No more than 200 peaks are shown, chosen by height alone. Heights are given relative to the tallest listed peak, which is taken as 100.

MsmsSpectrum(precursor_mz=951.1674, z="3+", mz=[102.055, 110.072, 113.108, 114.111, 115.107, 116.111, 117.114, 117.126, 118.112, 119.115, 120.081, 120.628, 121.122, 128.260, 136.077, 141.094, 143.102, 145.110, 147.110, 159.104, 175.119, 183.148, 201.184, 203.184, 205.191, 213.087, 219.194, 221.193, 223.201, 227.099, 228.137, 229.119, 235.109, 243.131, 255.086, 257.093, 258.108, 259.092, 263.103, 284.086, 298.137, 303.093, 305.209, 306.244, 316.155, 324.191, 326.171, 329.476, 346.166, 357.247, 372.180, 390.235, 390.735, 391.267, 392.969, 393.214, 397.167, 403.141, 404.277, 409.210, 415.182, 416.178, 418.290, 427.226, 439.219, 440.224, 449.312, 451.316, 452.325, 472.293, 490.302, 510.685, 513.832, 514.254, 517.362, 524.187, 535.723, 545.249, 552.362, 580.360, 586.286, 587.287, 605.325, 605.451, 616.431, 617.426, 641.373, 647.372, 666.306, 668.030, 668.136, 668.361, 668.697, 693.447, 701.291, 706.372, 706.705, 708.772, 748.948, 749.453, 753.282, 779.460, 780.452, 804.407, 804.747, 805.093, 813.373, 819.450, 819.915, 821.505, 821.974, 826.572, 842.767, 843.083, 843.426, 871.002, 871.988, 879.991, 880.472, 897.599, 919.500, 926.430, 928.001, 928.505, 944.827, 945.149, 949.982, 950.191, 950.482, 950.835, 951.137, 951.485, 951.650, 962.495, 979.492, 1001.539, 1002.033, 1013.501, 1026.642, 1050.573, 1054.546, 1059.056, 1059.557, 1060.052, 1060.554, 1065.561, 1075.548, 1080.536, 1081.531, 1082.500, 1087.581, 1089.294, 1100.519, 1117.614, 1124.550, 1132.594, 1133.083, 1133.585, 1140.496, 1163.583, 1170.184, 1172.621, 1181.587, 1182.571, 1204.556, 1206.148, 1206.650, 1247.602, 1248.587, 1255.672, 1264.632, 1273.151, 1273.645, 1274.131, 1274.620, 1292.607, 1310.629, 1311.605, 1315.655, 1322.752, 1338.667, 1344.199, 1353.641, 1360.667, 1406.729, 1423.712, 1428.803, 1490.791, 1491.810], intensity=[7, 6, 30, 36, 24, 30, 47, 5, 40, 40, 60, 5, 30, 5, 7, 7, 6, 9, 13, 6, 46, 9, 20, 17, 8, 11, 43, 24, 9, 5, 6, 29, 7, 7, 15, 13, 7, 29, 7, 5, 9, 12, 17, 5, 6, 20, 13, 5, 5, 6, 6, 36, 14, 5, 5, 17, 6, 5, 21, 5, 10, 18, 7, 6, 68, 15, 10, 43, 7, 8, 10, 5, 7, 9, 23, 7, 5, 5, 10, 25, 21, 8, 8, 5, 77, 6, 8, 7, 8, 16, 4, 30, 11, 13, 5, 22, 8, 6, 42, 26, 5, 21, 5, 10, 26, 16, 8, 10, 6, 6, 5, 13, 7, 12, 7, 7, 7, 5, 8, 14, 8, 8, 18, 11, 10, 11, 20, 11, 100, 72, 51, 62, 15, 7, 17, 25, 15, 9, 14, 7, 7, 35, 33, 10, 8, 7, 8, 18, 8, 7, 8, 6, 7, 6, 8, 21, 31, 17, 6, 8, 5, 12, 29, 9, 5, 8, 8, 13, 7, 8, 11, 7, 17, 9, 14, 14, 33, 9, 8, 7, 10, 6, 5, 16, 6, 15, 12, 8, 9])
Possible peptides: {"[iTRAQ8plex]-VLVPIAEGSEEIETTC[Carbamidomethyl]ITDTLTR": "almost certain"}
Modifications: an iTRAQ 8-plex tag on the N-terminus and carbamidomethylation on C16
Formula: C115[13C]7H207N30[15N]O44S
Theoretical neutral mass: 2850.4839 Da
Precursor mass error: -1.2 ppm
Cleavages seen: 16 of 22
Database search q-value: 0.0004
Protein: DJ-1/PfpI domain-containing protein (PHATRDRAFT_32791, B7FSM8)
Species: Phaeodactylum tricornutum
Observed mass: 2850.480 Da
Order not fixed by the main ion series: P4-I5, G8-E11, T20-T22
Interpreted peaks:
* 102.06 = immonium E
* 113.11 = reporter
* 114.11 = reporter
* 115.11 = reporter
* 116.11 = reporter
* 117.11 = reporter
* 118.11 = reporter
* 119.12 = reporter
* 121.12 = reporter
* 175.12 = y1
* 258.11 = int AEG
* 404.28 = b1
* 472.29 = y4-H2O
* 490.30 = y4
* 517.36 = b2
* 605.33 = y5
* 616.43 = b3
* 706.37 = y6
* 819.45 = y7
* 826.57 = b5
* 897.60 = b6
* 945.15 = prec-H2O 3+
* 979.49 = y8
* 1026.64 = b7
* 1080.54 = y9
* 1081.53 = y9 iso1
* 1163.58 = y10-H2O
* 1181.59 = y10
* 1292.61 = y11-H2O
* 1310.63 = y11
* 1423.71 = y12
* 1428.80 = b11

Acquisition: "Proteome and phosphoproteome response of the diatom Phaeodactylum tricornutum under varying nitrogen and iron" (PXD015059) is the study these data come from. The sample originates from Phaeodactylum tricornutum. Recorded for this sample: material: cells. The digestion used trypsin. The measurements were made on LTQ Orbitrap Velos.